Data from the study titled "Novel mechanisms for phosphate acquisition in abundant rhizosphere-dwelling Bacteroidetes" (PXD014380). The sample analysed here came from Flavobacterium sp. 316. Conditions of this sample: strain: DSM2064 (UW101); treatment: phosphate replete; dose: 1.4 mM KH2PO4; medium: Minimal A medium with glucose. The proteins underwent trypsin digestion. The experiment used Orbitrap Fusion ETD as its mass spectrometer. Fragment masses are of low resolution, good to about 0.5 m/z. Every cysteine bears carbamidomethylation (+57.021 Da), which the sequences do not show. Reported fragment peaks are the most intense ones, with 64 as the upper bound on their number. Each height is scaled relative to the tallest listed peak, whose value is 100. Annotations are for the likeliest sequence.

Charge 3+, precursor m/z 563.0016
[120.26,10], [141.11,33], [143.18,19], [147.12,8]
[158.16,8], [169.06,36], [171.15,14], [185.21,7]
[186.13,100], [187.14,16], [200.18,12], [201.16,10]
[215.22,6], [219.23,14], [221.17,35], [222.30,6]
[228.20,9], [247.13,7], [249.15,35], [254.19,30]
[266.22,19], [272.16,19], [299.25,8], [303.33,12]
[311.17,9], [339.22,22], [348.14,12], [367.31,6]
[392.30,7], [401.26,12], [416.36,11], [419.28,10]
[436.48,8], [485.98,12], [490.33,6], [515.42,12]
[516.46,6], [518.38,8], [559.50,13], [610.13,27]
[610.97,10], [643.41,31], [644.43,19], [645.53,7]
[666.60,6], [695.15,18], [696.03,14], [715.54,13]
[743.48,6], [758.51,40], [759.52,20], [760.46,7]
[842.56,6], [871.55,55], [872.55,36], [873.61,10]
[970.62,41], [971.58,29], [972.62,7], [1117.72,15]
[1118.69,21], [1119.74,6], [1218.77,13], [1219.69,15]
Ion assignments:
m/z 147.12: y1 +K
m/z 303.33: y2 +R
m/z 416.36: y3 +I
m/z 515.42: y4 +V
m/z 643.41: y5 +Q
m/z 758.51: y6 +D
m/z 871.55: y7 +L
m/z 436.48: y7²⁺
m/z 970.62: y8 +V
m/z 485.98: y8²⁺
m/z 1117.72: y9 +F
m/z 559.50: y9²⁺
m/z 1218.77: y10 +T
m/z 610.13: y10²⁺
m/z 666.60: y11²⁺ +I
m/z 695.15: y12²⁺ +G
m/z 186.13: b2 +AN
m/z 299.25: b3 +I
m/z 169.06: b2-NH3
m/z 339.22: b4-NH3
m/z 158.16: a2
m/z 759.52: y6+i
m/z 872.55: y7+i
m/z 971.58: y8+i
Best hit: ANIGITFVLDQVIRK (firm)
Modified residues: none
Mass error: +0.1 ppm
Share of listed intensity explained: 53%
Bonds covered: 13 of 14
Observed mass: 1685.983 Da
Residues the ladder does not order: A1-N2